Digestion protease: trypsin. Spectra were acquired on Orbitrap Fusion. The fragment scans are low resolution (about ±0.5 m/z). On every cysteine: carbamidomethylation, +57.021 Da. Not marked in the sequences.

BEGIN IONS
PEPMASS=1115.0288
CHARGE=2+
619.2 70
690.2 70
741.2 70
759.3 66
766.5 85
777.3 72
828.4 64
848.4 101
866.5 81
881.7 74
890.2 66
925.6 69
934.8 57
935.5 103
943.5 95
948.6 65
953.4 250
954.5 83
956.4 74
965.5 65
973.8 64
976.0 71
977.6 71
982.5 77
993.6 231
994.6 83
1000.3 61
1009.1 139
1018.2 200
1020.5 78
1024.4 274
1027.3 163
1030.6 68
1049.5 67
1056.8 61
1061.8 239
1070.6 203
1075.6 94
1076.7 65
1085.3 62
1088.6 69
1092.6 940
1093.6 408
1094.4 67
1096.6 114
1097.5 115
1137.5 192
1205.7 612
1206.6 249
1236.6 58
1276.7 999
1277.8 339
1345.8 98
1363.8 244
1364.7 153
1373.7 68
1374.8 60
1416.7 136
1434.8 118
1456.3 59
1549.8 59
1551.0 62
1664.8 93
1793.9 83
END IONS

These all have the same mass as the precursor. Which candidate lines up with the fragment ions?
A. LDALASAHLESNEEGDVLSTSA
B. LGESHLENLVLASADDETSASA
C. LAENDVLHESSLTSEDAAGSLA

Result: B, LGESHLENLVLASADDETSASA.

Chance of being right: 99%
Annotated peaks: b6-H2O (619.2), b7 (766.5), y8-H2O (777.3), y9-H2O (848.4), y9 (866.5), y10 (953.4), y10 iso1 (954.5), y19-H2O^2 (956.4), b9 (993.6), b9 iso1 (994.6), y11 (1024.4), b20^2 (1027.3), y21-H2O^2 (1049.5), b21^2 (1070.6), b10-NH3 (1075.6), b10-NH3 iso1 (1076.7), b10 (1092.6), b10 iso1 (1093.6), y12 (1137.5), b11 (1205.7), b11 iso1 (1206.6), y13 (1236.6), b12 (1276.7), b12 iso1 (1277.8), b13-H2O (1345.8), b13 (1363.8), b13 iso1 (1364.7), b14-H2O (1416.7), b14 (1434.8), b15 (1549.8), b15 iso1 (1551.0), b16 (1664.8), b17 (1793.9)